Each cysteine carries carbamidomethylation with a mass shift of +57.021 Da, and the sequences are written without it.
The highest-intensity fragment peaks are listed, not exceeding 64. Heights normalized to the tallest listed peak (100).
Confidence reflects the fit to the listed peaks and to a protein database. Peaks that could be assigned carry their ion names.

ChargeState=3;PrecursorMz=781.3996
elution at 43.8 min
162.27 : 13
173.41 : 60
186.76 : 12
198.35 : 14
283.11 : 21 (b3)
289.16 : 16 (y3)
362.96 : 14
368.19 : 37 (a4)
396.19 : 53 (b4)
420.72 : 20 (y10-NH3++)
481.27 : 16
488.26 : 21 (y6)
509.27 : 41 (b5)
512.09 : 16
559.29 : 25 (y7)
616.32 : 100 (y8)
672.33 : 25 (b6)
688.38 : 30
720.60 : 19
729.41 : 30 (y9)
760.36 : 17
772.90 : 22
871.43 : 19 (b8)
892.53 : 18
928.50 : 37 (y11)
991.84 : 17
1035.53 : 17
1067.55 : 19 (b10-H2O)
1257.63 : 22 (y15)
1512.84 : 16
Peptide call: (-17.03)-QGNLLYQATLNSGAAQLGAAGAGGR
How sure: confident
PTMs: cyclisation to pyroglutamate on the N-terminus; Molecular formula: C99H160N32O34; Theoretical neutral mass: 2341.1775 Da; Mass error: -0.2 ppm; Cleavages seen: 12 of 24; Taxon: Ferrimicrobium acidiphilum; Precursor neutral mass: 2341.177 Da

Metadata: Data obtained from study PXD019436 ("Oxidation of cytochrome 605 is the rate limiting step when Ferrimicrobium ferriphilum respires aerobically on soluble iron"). The biological material was derived from Ferrimicrobium acidiphilum DSM 19497. The sample: strain: DSM 19497; material: cells. Proteins were proteolysed with trypsin. Run on Orbitrap Fusion, fragmented with HCD.